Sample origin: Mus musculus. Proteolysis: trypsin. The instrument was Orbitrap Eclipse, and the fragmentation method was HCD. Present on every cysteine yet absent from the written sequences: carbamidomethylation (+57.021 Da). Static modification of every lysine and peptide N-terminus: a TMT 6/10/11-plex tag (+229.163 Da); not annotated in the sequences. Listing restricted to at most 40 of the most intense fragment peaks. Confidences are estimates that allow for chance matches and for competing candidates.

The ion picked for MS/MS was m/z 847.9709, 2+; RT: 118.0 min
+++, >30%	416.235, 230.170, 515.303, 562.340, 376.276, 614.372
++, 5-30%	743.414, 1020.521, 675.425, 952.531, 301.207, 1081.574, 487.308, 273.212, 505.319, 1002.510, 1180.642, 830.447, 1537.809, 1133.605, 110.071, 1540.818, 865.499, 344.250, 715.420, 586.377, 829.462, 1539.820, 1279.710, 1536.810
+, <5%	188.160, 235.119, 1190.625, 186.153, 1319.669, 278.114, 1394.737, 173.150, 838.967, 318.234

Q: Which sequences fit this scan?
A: ADVVESW[+3.9949]IGEK, 90%

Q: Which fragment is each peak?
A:
  230.170 intact tag
  273.212 a1
  278.114 int(SW[+3.9949])
  301.207 b1
  376.276 y1
  416.235 b2
  487.308 a3
  505.319 y2
  515.303 b3
  562.340 y3
  586.377 a4
  614.372 b4
  675.425 y4
  715.420 a5
  743.414 b5
  830.447 b6
  838.967 precursor-H2O^2
  865.499 y5
  952.531 y6
  1002.510 b7-H2O
  1020.521 b7
  1081.574 y7
  1133.605 b8
  1180.642 y8
  1190.625 b9
  1279.710 y9
  1319.669 b10
  1394.737 y10

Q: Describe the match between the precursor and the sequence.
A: Theoretical m/z = 847.9719, thus error = -1.2 ppm.